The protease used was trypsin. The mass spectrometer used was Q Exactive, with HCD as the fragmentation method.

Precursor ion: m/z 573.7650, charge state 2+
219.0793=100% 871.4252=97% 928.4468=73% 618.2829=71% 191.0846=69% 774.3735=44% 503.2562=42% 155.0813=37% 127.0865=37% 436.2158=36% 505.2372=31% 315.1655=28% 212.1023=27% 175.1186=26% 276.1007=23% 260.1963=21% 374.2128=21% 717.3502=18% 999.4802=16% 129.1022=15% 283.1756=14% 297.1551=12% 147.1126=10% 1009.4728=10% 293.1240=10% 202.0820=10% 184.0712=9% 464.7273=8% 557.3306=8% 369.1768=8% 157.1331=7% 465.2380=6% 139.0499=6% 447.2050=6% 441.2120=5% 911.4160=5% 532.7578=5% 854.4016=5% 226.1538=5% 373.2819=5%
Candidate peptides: {"M(+15.99)AGPGVDEAQR": "99%"}
Modified residues: oxidation on M1; Calculated mass: 1145.5135 Da; Matched intensity: 74%; Bond coverage: 9 of 10
Explained peaks: 155.08 = b2-CH4SO, 175.12 = y1, 191.08 = a2, 212.10 = b3-CH4SO, 219.08 = b2, 276.10 = b3, 369.18 = int. PGVD, 374.21 = y3, 436.22 = y8²⁺, 464.73 = y9²⁺, 503.26 = y4, 618.28 = y5, 717.35 = y6, 774.37 = y7, 854.40 = y8-NH3, 871.43 = y8, 911.42 = y9-NH3, 928.45 = y9, 999.48 = y10